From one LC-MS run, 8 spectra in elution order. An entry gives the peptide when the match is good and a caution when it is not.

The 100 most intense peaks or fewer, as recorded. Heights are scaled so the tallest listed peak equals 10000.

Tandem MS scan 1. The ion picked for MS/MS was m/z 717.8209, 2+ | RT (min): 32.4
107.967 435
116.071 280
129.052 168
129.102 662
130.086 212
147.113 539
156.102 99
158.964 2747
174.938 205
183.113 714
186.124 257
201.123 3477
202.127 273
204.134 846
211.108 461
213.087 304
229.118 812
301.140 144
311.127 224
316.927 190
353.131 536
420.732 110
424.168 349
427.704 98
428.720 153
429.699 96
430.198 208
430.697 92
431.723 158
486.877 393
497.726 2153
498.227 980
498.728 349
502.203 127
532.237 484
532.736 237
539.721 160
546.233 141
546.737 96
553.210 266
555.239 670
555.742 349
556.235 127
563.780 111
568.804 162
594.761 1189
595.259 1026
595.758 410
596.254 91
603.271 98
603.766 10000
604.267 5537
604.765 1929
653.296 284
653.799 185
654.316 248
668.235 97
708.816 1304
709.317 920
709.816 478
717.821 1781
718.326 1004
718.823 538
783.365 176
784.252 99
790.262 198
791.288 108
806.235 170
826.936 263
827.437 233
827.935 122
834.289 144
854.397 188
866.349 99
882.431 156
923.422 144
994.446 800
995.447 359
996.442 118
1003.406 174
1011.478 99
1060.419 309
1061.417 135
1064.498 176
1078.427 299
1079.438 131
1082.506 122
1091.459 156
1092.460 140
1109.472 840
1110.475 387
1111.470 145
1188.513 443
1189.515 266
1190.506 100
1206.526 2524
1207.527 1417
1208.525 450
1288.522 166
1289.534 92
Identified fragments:
y1+ +K 147.11
y2+ +G 204.13
y3+ +C[+45.9877] 353.13
y4+ +A 424.17
y5+ +E 553.21
y6+ +D 668.24
y9+ +GLR 994.45
y9++ 497.73
y10+ +N[+0.9840] 1109.47
y10++ 555.24
y11+ +P 1206.53
y11++ 603.77
y12++ +V 653.30
b2+ +EV 229.12
b8+ 882.43
b9+ +E 1011.48
b10+ +A 1082.51
b12+ +C[+45.9877]G 1288.52
y1-H2O+ 129.10
y1-NH3+ 130.09
y2-H2O+ 186.12
y10-H2O+ 1091.46
y10-H2O++ 546.23
y11-H2O+ 1188.51
y11-H2O++ 594.76
b2-H2O+ 211.11
b10-H2O+ 1064.50
a2+ 201.12
parent-H2O++ 708.82
parent++ 717.82
PN[+0.9840] internal 213.09
a2+ M+1 202.13
y9++ M+1 498.23
y9++ M+2 498.73
y10-H2O++ M+1 546.74
y10++ M+1 555.74
y11-H2O++ M+1 595.26
y11-H2O++ M+2 595.76
y11-H2O++ M+3 596.25
y11++ M+1 604.27
y11++ M+2 604.77
y12++ M+1 653.80
parent-H2O++ M+1 709.32
parent-H2O++ M+2 709.82
parent++ M+1 718.33
parent++ M+2 718.82
y9+ M+1 995.45
y9+ M+2 996.44
y10-H2O+ M+1 1092.46
y10+ M+1 1110.48
y10+ M+2 1111.47
y11-H2O+ M+1 1189.52
y11+ M+1 1207.53
y11+ M+2 1208.53
b12+ M+1 1289.53
Peptide candidates: {"EVPN[+0.9840]GLRDEAC[+45.9877]GK": "90%"}
Protein: E3 ubiquitin-protein ligase RNF31 (RNF31, Q96EP0)

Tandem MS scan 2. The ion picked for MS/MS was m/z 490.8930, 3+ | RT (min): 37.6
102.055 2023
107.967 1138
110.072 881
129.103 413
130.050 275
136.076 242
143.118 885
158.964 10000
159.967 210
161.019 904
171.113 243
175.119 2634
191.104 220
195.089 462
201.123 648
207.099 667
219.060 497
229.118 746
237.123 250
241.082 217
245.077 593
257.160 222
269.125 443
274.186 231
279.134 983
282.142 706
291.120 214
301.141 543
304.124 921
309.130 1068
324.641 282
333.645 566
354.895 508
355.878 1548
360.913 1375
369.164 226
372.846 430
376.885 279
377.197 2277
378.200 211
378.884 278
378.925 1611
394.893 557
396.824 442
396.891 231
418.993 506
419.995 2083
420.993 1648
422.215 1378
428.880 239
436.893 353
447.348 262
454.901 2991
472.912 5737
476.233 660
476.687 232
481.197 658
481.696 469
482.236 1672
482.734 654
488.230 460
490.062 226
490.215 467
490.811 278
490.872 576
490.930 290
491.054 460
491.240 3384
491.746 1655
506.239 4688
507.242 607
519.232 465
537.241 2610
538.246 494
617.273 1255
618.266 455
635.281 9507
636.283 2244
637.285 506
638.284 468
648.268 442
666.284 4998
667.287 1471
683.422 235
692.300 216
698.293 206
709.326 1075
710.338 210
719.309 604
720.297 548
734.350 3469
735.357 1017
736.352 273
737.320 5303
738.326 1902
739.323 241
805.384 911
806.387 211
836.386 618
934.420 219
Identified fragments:
y1+ +R 175.12
y2+ +V 274.19
y3+ +C 377.20
y4+ +E 506.24
y5+ +E 635.28
y6+ +V 734.35
y7+ +A 805.38
y8+ +E 934.42
b2+ +HG 195.09
b3+ +N 309.13
b4+ +L 422.22
b5+ +D 537.24
b5++ 269.13
b6+ +E 666.28
b6++ 333.65
b7+ +A 737.32
b7++ 369.16
b8+ +V 836.39
y2-NH3+ 257.16
y4-H2O+ 488.23
y5-H2O+ 617.27
b3-H2O+ 291.12
b5-H2O+ 519.23
b6-H2O+ 648.27
b6-H2O++ 324.64
b7-H2O+ 719.31
b7-NH3+ 720.30
a6+ 638.28
a7+ 709.33
AV-CO internal 143.12
AV internal 171.11
LD-CO internal 201.12
LD internal 229.12
DE internal 245.08
E immonium 102.06
H immonium 110.07
y3+ M+1 378.20
y4+ M+1 507.24
b5+ M+1 538.25
y5+ M+1 636.28
y5+ M+2 637.29
b6+ M+1 667.29
y6+ M+1 735.36
b7+ M+1 738.33
b7+ M+2 739.32
y7+ M+1 806.39
Peptide candidates: {"HGNLDEAVEECVR": "90%"}
Protein: E3 ubiquitin-protein ligase RNF31 (RNF31, Q96EP0)

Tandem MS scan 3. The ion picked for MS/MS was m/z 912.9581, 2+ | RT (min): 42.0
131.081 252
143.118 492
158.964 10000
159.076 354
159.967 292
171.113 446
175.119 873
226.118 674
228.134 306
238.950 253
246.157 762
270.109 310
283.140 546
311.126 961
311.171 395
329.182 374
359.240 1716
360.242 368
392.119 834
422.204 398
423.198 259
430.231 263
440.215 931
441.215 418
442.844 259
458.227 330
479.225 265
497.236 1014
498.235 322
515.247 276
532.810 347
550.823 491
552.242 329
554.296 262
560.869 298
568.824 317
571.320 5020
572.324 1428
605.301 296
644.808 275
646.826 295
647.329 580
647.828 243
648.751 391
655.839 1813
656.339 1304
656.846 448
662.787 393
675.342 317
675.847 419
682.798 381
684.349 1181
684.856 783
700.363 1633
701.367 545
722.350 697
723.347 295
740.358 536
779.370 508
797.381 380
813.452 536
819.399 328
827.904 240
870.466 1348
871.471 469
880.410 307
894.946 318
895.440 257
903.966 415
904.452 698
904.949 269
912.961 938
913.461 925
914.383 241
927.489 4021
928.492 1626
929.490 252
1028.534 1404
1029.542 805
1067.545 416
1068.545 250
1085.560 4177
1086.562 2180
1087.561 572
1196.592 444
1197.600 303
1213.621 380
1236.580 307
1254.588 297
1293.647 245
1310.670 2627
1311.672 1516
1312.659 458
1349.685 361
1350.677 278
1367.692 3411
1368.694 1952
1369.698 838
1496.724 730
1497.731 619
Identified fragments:
y1+ +R 175.12
y2+ +A 246.16
y3+ +L 359.24
y5+ +PD 571.32
y6+ +E 700.36
y7+ +L 813.45
y8+ +G 870.47
y9+ +G 927.49
y10+ +T 1028.53
y11+ +G 1085.56
y12+ +Q 1213.62
y13+ +P 1310.67
y13++ 655.84
y14+ +G 1367.69
y14++ 684.35
y15+ +E 1496.72
y17++ +GT 827.90
b2+ +GL 171.11
b3+ +G 228.13
b4+ +T 329.18
b5+ +E 458.23
b6+ +G 515.25
b8+ +PQ 740.36
b9+ +G 797.38
b14+ 1254.59
y5-NH3+ 554.30
y11-H2O+ 1067.55
y12-NH3+ 1196.59
y13-NH3+ 1293.65
y13-NH3++ 647.33
y14-H2O+ 1349.69
y14-H2O++ 675.34
y17-NH3++ 819.40
b4-H2O+ 311.17
b5-H2O+ 440.22
b6-H2O+ 497.24
b8-H2O+ 722.35
b9-H2O+ 779.37
b10-H2O+ 880.41
b14-H2O+ 1236.58
a2+ 143.12
a5+ 430.23
parent-NH3++ 904.45
parent++ 912.96
GT-CO internal 131.08
GT internal 159.08
PQ internal 226.12
GPQ internal 283.14
PQGTGG internal 498.24
y3+ M+1 360.24
b5-H2O+ M+1 441.22
y5+ M+1 572.32
y13-NH3++ M+1 647.83
y13++ M+1 656.34
y13++ M+2 656.85
y14-H2O++ M+1 675.85
y14++ M+1 684.86
y6+ M+1 701.37
b8-H2O+ M+1 723.35
y8+ M+1 871.47
parent-NH3++ M+1 904.95
parent++ M+1 913.46
y9+ M+1 928.49
y9+ M+2 929.49
y10+ M+1 1029.54
y11-H2O+ M+1 1068.55
y11+ M+1 1086.56
y11+ M+2 1087.56
y12-NH3+ M+1 1197.60
y13+ M+1 1311.67
y14-H2O+ M+1 1350.68
y14+ M+1 1368.69
y14+ M+2 1369.70
y15+ M+1 1497.73
Peptide candidates: {"GLGTEGPQGTGGLEPDLAR": "99%"}
Elemental formula: C76H125N23O29
Mass error: +0.2 ppm
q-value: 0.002
Protein: E3 ubiquitin-protein ligase RNF31 (RNF31, Q96EP0)

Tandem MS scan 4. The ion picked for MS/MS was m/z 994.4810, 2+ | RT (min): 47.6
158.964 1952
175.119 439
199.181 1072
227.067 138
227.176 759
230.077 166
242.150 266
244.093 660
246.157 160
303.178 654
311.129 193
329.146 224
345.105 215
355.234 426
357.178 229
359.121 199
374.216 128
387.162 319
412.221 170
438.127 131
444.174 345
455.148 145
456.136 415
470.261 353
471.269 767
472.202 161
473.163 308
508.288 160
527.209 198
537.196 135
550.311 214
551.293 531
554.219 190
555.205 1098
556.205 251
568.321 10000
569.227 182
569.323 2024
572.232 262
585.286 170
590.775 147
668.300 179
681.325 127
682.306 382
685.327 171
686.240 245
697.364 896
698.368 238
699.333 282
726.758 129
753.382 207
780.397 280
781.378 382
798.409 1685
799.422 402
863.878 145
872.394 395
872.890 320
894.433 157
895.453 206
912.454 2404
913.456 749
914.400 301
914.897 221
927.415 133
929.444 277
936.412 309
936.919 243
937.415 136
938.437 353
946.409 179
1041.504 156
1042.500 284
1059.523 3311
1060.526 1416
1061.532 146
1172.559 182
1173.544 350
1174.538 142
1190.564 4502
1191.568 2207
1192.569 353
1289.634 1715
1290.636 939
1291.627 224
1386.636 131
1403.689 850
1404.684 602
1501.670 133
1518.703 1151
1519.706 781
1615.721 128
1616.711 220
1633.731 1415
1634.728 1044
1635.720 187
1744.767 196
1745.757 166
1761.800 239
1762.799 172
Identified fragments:
y1+ +R 175.12
y2+ +A 246.16
y3+ +G 303.18
y4+ +A 374.22
y5+ +P 471.27
y6+ +P 568.32
y7+ +E 697.36
y9+ +NT 912.45
y10+ +F 1059.52
y12+ +VM 1289.63
y14+ +N(deam)N 1518.70
y15+ +D 1633.73
y16+ +Q 1761.80
b2+ +LL 227.18
b3+ +Q 355.23
b4+ +D 470.26
b5+ +N(deam) 585.29
b6+ +N 699.33
b8+ +VM 929.44
y6-NH3+ 551.29
y10-H2O+ 1041.50
y10-NH3+ 1042.50
y14-NH3+ 1501.67
y15-H2O+ 1615.72
y15-NH3+ 1616.71
y16-NH3+ 1744.77
y16-H2O++ 872.39
b6-H2O+ 681.33
b6-NH3+ 682.31
b7-H2O+ 780.40
b7-NH3+ 781.38
a2+ 199.18
N(deam)N internal 230.08
LQ internal 242.15
QD internal 244.09
N(deam)NV internal 329.15
DN(deam)N internal 345.11
LQD internal 357.18
QDN(deam) internal 359.12
DN(deam)NV internal 444.17
LQDN(deam) internal 472.20
QDN(deam)N internal 473.16
y6+ M+1 569.32
y7+ M+1 698.37
y16-H2O++ M+1 872.89
y9+ M+1 913.46
y10+ M+1 1060.53
y10+ M+2 1061.53
y12+ M+1 1290.64
y14+ M+1 1519.71
y15+ M+1 1634.73
y15+ M+2 1635.72
y16-NH3+ M+1 1745.76
y16+ M+1 1762.80
Peptide candidates: {"LLQDN(deam)NVMFNTEPPAGAR": "98%"}
Elemental formula: C85H134N24O29S
Mass error: +0.3 ppm
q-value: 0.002
Protein: E3 ubiquitin-protein ligase RNF31 (RNF31, Q96EP0)

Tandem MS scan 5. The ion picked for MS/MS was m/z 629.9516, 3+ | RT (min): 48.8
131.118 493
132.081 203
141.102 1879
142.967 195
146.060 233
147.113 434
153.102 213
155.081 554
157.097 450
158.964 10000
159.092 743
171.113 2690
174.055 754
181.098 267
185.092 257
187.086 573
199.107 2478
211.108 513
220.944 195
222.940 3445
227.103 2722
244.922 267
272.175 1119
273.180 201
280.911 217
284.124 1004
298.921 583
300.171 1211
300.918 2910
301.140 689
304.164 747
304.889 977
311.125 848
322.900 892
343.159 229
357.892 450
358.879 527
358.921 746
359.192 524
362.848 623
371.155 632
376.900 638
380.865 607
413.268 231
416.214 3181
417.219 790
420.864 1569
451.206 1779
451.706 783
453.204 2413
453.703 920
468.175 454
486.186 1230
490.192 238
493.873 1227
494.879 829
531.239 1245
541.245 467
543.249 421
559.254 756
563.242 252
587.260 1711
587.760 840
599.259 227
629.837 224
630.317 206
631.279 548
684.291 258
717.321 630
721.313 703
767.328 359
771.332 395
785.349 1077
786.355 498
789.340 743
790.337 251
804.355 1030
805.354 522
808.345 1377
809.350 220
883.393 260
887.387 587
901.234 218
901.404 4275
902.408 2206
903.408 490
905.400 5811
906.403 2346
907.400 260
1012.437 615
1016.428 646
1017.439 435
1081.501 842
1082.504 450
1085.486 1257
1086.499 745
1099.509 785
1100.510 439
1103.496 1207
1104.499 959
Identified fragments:
y1+ +K 147.11
y3+ +PD 359.19
y4+ +G 416.21
y5+ +D 531.24
y6+ +W(kyn) 721.31
y7+ +S 808.35
y8+ +P 905.40
y8++ 453.20
y10+ +PT 1103.50
b2+ +LW 300.17
b5+ +DSG 559.25
b7+ +PE 785.35
y8-H2O+ 887.39
y10-H2O+ 1085.49
y10-H2O++ 543.25
b5-H2O+ 541.25
b7-H2O+ 767.33
a2+ 272.18
GPE internal 284.12
SGPE internal 371.16
PSW(kyn)D internal 490.19
W immonium 159.09
a2+ M+1 273.18
y4+ M+1 417.22
y8++ M+1 453.70
b7+ M+1 786.36
y7+ M+1 809.35
y8+ M+1 906.40
y8+ M+2 907.40
y10+ M+1 1104.50
Peptide candidates: {"LWDSGPEPTPSW(kyn)DGPDK": "65%", "LW(kyn)DSGPEPTPSWDGPDK": "15%"}

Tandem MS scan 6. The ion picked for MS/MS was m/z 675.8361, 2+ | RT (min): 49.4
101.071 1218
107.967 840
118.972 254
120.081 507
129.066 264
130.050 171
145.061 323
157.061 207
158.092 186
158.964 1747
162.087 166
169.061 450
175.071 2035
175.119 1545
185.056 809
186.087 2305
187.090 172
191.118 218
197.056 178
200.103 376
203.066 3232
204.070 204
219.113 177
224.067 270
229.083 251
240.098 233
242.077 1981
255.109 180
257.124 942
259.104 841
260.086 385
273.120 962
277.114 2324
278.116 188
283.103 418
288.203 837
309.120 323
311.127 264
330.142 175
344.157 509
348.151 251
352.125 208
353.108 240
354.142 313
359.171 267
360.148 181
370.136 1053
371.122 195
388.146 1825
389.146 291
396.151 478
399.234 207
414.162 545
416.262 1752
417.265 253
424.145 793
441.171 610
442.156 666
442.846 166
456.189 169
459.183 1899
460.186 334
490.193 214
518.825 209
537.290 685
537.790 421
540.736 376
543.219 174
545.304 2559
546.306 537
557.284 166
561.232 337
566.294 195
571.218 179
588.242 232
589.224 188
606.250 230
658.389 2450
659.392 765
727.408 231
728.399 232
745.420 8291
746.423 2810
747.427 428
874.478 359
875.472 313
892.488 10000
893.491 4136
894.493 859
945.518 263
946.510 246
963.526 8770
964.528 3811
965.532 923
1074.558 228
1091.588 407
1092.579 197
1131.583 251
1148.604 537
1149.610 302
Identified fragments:
y1+ +R 175.12
y2+ +L 288.20
y3+ +Q 416.26
y4+ +E 545.30
y5+ +L 658.39
y6+ +S 745.42
y7+ +F 892.49
y8+ +A 963.53
y9+ +Q 1091.59
y10+ +G 1148.60
b2+ +DS 203.07
b3+ +G 260.09
b4+ +Q 388.15
b5+ +A 459.18
b6+ +F 606.25
y1-NH3+ 158.09
y3-NH3+ 399.23
y6-H2O+ 727.41
y6-NH3+ 728.40
y7-H2O+ 874.48
y8-H2O+ 945.52
y9-NH3+ 1074.56
y9-H2O++ 537.29
y10-NH3+ 1131.58
y10-NH3++ 566.29
b2-H2O+ 185.06
b3-H2O+ 242.08
b4-H2O+ 370.14
b4-NH3+ 371.12
b5-H2O+ 441.17
b5-NH3+ 442.16
b6-H2O+ 588.24
b6-NH3+ 589.22
a2+ 175.07
a4+ 360.15
SG internal 145.06
GQ internal 186.09
AF-CO internal 191.12
QA internal 200.10
AF internal 219.11
SGQ-H2O internal 255.11
GQA internal 257.12
SGQ internal 273.12
SGQA internal 344.16
Q immonium 101.07
F immonium 120.08
GQ internal M+1 187.09
b2+ M+1 204.07
b4+ M+1 389.15
y3+ M+1 417.27
b5+ M+1 460.19
y9-H2O++ M+1 537.79
y4+ M+1 546.31
y5+ M+1 659.39
y6+ M+1 746.42
y6+ M+2 747.43
y7+ M+1 893.49
y7+ M+2 894.49
y8+ M+1 964.53
y8+ M+2 965.53
y10+ M+1 1149.61
Peptide candidates: {"DSGQAFSLEQLR": "99%"}
Elemental formula: C57H91N17O21
Mass error: +0.1 ppm
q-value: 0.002
Protein: E3 ubiquitin-protein ligase RNF31 (RNF31, Q96EP0)

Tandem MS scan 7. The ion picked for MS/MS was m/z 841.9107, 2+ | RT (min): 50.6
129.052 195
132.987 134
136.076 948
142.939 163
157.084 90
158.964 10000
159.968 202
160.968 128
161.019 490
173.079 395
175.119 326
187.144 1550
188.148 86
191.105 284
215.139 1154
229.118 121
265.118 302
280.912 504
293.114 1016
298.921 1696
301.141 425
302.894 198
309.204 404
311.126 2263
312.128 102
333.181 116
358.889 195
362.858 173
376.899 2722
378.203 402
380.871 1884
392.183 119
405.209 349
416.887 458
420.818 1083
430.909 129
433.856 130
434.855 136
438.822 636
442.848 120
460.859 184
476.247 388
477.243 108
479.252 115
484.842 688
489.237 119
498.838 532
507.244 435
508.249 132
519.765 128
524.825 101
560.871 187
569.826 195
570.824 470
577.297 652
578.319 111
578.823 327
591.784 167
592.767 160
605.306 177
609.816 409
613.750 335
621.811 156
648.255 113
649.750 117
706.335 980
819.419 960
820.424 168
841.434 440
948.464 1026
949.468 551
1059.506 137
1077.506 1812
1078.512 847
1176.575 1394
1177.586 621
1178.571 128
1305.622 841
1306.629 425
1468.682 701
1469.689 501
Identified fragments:
y1+ +R 175.12
y3+ +TE 405.21
y4+ +A 476.25
y5+ +T 577.30
y6+ +E 706.34
y7+ +L 819.42
y8+ +E 948.46
y9+ +E 1077.51
y10+ +V 1176.58
y11+ +E 1305.62
y12+ +Y 1468.68
b2+ +TL 215.14
b3+ +Y 378.20
b4+ +E 507.24
y9-H2O+ 1059.51
b4-H2O+ 489.24
a2+ 187.14
a4+ 479.25
YEV internal 392.18
Y immonium 136.08
a2+ M+1 188.15
b4+ M+1 508.25
y7+ M+1 820.42
y8+ M+1 949.47
y9+ M+1 1078.51
y10+ M+1 1177.59
y11+ M+1 1306.63
y12+ M+1 1469.69
Peptide candidates: {"TLYEVEELETATER": "99%"}
Elemental formula: C72H115N17O29
Mass error: +1.3 ppm
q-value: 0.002
Protein: E3 ubiquitin-protein ligase RNF31 (RNF31, Q96EP0)

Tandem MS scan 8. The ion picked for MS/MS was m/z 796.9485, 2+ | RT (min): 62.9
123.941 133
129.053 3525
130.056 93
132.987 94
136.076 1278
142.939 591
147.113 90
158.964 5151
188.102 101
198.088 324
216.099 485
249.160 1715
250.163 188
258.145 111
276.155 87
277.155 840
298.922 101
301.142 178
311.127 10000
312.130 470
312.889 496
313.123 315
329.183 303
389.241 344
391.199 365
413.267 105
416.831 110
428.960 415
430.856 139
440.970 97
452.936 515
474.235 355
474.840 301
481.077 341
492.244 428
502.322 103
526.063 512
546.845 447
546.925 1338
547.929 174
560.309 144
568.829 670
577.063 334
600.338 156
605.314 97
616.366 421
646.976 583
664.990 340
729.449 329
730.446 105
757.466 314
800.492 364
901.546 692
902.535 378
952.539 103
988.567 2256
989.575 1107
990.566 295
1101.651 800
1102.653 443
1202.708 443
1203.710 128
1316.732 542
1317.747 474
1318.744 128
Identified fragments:
y1+ +K 147.11
y2+ +E 276.16
y3+ +L 389.24
y4+ +I 502.32
y5+ +N 616.37
y6+ +L 729.45
y7+ +A 800.49
y8+ +T 901.55
y9+ +S 988.57
y10+ +L 1101.65
y11+ +T 1202.71
y12+ +N 1316.73
b2+ +YL 277.16
b3+ +N 391.20
b4+ +T 492.24
y2-H2O+ 258.15
b4-H2O+ 474.24
a2+ 249.16
LNT internal 329.18
Y immonium 136.08
a2+ M+1 250.16
y6+ M+1 730.45
y9+ M+1 989.58
y10+ M+1 1102.65
y11+ M+1 1203.71
Peptide candidates: {"YLNTLSTALNILEK": "99%"}
Elemental formula: C72H121N17O23
Mass error: +0.2 ppm
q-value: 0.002
Protein: E3 ubiquitin-protein ligase RNF31 (RNF31, Q96EP0)

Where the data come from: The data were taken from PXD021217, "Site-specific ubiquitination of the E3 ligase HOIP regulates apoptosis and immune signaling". The sample derives from Homo sapiens. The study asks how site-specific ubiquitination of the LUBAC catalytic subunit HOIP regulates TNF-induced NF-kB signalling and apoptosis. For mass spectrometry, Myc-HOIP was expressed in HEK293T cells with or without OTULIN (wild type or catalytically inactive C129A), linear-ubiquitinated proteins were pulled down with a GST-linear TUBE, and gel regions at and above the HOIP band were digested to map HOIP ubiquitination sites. Recorded for this sample: strain: HEK293T; material: cells; extract: GST-linear TUBE pulldown, in-gel tryptic digest. Proteolytic enzyme: trypsin. MS2 spectra: HCD, acquired on Q Exactive.